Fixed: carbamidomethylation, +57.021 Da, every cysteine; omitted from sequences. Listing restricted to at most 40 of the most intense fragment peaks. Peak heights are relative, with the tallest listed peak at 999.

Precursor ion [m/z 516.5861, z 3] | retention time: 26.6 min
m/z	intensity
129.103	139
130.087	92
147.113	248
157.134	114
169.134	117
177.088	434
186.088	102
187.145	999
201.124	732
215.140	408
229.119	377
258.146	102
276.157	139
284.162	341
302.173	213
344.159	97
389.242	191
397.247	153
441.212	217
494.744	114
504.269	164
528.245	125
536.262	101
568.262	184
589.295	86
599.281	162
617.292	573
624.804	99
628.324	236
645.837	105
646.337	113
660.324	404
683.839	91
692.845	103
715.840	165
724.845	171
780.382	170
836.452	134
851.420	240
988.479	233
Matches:
1. VEAIM(ox)HAFEN(deam)LEK (confidence 0.99)
Calculated mass: 1546.7337 Da
Precursor error: +1.8 ppm
Bond coverage: 11 of 12
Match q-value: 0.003
From protein: Histone-lysine N-methyltransferase SETD5 (SETD5, Q9C0A6)
Taxon: Homo sapiens
Residues whose order the peaks leave open: F8-E9
Annotated peaks:
129.103 y1-H2O
130.087 y1-NH3
147.113 y1
201.124 a2
229.119 b2
258.146 y2-H2O
276.157 y2
389.242 y3
494.744 y8++
504.269 y4
536.262 y9-CH4SO++
568.262 y9++
624.804 y10++
628.324 y11-CH4SO++
660.324 y11++
692.845 y12-CH4SO++
715.840 y12-H2O++
724.845 y12++
780.382 y6
851.420 y7
988.479 y8

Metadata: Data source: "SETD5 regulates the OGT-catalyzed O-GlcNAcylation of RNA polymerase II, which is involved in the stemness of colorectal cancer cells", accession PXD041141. The sample was prepared from Homo sapiens. Sample details: strain: HEK293T; material: cells, anti-FLAG immunoprecipitate (SETD5 gel band); genotype: Flag-SETD5 and OGT overexpression; treatment: Thiamet-G (OGA inhibitor); extract: anti-FLAG immunoprecipitation, in-gel tryptic digest. enzyme=trypsin. Spectra were recorded on Orbitrap Fusion Lumos using HCD fragmentation.